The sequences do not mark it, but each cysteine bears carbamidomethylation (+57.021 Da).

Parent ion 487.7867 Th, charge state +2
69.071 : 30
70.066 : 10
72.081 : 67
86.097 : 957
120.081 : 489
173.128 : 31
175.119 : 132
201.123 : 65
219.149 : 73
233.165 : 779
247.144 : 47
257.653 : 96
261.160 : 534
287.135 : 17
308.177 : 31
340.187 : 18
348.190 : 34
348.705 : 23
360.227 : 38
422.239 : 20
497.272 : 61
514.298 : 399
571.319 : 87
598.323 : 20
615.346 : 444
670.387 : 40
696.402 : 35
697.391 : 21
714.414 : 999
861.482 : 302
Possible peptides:
- IFVTPLER: 99%
Matched intensity: 97%
Bonds covered: 5 of 7
Peak assignments:
69.071 : 30 ?
70.066 : 10 Imm-P
72.081 : 67 Imm-V
86.097 : 957 Imm-L/I
120.081 : 489 Imm-F
173.128 : 31 int(VT-CO)
175.119 : 132 y1
201.123 : 65 int(VT)
219.149 : 73 int(FV-CO)
233.165 : 779 a2
247.144 : 47 int(FV)
257.653 : 96 y4++
261.160 : 534 b2
287.135 : 17 y2-NH3
308.177 : 31 y5++
340.187 : 18 int(PLE)
348.190 : 34 int(FVT)
348.705 : 23 y6-H2O++
360.227 : 38 b3
422.239 : 20 y7-H2O++
497.272 : 61 y4-NH3
514.298 : 399 y4
571.319 : 87 ?
598.323 : 20 y5-NH3
615.346 : 444 y5
670.387 : 40 ?
696.402 : 35 y6-H2O
697.391 : 21 y6-NH3
714.414 : 999 y6
861.482 : 302 y7

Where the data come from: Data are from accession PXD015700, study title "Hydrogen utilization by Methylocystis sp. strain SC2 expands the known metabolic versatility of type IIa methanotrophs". Organism(s): Methylocystis hydrogenophila. Sample conditions: strain: SC2; material: cells. The digesting enzyme was trypsin. The instrument was Q Exactive.